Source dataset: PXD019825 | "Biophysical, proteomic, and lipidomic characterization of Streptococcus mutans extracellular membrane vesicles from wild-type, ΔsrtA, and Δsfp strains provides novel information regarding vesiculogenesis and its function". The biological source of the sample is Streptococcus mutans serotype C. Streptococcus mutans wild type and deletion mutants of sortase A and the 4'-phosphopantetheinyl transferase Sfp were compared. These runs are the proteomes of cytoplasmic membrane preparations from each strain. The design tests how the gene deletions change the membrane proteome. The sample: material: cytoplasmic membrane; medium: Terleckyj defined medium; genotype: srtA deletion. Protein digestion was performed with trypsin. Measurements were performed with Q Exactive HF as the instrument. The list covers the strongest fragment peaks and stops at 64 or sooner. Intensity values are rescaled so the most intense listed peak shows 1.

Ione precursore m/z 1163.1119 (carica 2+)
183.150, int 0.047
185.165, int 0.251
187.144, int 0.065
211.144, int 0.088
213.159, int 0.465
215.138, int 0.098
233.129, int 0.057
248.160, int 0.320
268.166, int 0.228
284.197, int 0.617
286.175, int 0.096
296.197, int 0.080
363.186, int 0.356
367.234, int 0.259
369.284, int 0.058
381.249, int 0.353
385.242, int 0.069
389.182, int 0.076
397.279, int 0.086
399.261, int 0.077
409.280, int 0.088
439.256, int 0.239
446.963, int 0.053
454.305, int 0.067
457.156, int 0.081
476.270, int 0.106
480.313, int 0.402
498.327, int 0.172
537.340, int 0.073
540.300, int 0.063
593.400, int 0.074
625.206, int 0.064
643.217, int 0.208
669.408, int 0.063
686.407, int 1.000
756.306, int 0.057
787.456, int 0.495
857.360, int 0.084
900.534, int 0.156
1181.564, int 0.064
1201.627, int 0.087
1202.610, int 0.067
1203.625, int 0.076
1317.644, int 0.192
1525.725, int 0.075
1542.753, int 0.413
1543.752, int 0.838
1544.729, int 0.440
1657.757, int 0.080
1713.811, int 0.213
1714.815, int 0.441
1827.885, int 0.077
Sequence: VLALTIGN(+0.98)PEDDADITPLIDTK (0.35) or VLALTIGNPEDDADITPLIDTK via the M+1 peak (0.20)
Deamidation and a 13C precursor both add about 1 Da.
Annotated peaks (best match):
183.150, int 0.047 PL-CO internal
185.165, int 0.251 a2
187.144, int 0.065 LT-CO internal
211.144, int 0.088 PL internal
213.159, int 0.465 b2
215.138, int 0.098 LT internal
233.129, int 0.057 ?
248.160, int 0.320 y2
268.166, int 0.228 ALT-H2O internal
284.197, int 0.617 b3
286.175, int 0.096 ALT internal
296.197, int 0.080 ?
363.186, int 0.356 y3
367.234, int 0.259 ?
369.284, int 0.058 a4
381.249, int 0.353 ?
385.242, int 0.069 LTIG internal
389.182, int 0.076 ?
397.279, int 0.086 b4
399.261, int 0.077 LALT internal
409.280, int 0.088 ?
439.256, int 0.239 PLID internal
446.963, int 0.053 ?
454.305, int 0.067 ?
457.156, int 0.081 N(+0.98)PED internal
476.270, int 0.106 y4
480.313, int 0.402 b5-H2O
498.327, int 0.172 b5
537.340, int 0.073 ?
540.300, int 0.063 PLIDT internal
593.400, int 0.074 b6-H2O
625.206, int 0.064 ?
643.217, int 0.208 PEDDAD internal
669.408, int 0.063 ?
686.407, int 1.000 y6
756.306, int 0.057 ?
787.456, int 0.495 y7
857.360, int 0.084 ?
900.534, int 0.156 y8
1181.564, int 0.064 ?
1201.627, int 0.087 y11
1202.610, int 0.067 ?
1203.625, int 0.076 ?
1317.644, int 0.192 ?
1525.725, int 0.075 y14-NH3
1542.753, int 0.413 y14
1543.752, int 0.838 ?
1544.729, int 0.440 ?
1657.757, int 0.080 ?
1713.811, int 0.213 ?
1714.815, int 0.441 ?
1827.885, int 0.077 y17